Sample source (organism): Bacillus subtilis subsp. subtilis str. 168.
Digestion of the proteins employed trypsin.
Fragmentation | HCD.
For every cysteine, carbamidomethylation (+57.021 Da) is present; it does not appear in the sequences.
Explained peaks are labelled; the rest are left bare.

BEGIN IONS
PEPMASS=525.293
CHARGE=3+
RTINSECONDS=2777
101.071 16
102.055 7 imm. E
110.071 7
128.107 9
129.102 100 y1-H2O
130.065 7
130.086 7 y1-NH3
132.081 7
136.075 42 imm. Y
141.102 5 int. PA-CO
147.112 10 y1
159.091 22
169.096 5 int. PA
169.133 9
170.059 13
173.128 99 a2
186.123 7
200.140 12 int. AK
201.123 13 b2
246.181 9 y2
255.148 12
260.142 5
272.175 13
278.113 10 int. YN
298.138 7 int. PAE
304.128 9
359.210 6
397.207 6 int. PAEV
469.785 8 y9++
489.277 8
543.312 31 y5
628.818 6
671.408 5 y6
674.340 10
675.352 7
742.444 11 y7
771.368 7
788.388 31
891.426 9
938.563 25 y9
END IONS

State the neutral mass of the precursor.
Evaluating 3 × (m/z − 1.00728) gives 1572.857 Da.

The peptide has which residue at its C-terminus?
That is lysine (K).

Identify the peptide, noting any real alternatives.
TVGTYNPVAKPAEVK (prob. 99%)

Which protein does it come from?
Small ribosomal subunit protein bS16 (rpsP, P21474), residues 36 to 50.

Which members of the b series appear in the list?
b2.